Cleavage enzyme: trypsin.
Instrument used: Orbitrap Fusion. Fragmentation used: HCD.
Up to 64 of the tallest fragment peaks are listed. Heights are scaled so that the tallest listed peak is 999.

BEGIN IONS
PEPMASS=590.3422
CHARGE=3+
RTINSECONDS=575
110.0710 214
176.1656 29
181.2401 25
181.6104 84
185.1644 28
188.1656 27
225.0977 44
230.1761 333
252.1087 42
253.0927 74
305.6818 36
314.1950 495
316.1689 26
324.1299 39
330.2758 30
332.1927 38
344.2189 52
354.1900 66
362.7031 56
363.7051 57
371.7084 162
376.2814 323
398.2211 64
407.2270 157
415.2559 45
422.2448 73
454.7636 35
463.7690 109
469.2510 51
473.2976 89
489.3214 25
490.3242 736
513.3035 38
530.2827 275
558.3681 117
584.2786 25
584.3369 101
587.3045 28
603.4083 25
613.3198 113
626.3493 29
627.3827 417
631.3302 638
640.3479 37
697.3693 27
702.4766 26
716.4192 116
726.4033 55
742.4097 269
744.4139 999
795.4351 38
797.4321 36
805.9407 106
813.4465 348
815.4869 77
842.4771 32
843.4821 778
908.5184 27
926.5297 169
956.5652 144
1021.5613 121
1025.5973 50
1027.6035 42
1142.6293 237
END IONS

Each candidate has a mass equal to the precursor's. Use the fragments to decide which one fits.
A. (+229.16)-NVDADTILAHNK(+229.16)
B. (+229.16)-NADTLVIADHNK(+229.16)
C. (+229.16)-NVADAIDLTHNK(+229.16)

Answer B: (+229.16)-NADTLVIADHNK(+229.16).

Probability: 99%
Ion assignments:
* 110.0710 = immonium H
* 225.0977 = DH-CO internal
* 252.1087 = HN internal
* 253.0927 = DH internal
* 305.6818 = y(3)-NH3²⁺
* 314.1950 = y(3)²⁺
* 324.1299 = ADH internal
* 344.2189 = b(1)
* 362.7031 = y(4)-H2O²⁺
* 371.7084 = y(4)²⁺
* 376.2814 = y(1)
* 398.2211 = b(2)-NH3
* 407.2270 = y(5)²⁺
* 415.2559 = b(2)
* 454.7636 = y(6)-H2O²⁺
* 463.7690 = y(6)²⁺
* 473.2976 = y(2)-NH3
* 490.3242 = y(2)
* 513.3035 = y(7)²⁺
* 530.2827 = b(3)
* 584.3369 = precursor-H2O³⁺
* 613.3198 = b(4)-H2O
* 627.3827 = y(3)
* 631.3302 = b(4)
* 640.3479 = b(10)²⁺
* 697.3693 = b(11)²⁺
* 716.4192 = a(5)
* 726.4033 = b(5)-H2O
* 742.4097 = y(4)
* 744.4139 = b(5)
* 795.4351 = y(5)-H2O
* 813.4465 = y(5)
* 815.4869 = a(6)
* 843.4821 = b(6)
* 908.5184 = y(6)-H2O
* 926.5297 = y(6)
* 956.5652 = b(7)
* 1025.5973 = y(7)
* 1027.6035 = b(8)
* 1142.6293 = b(9)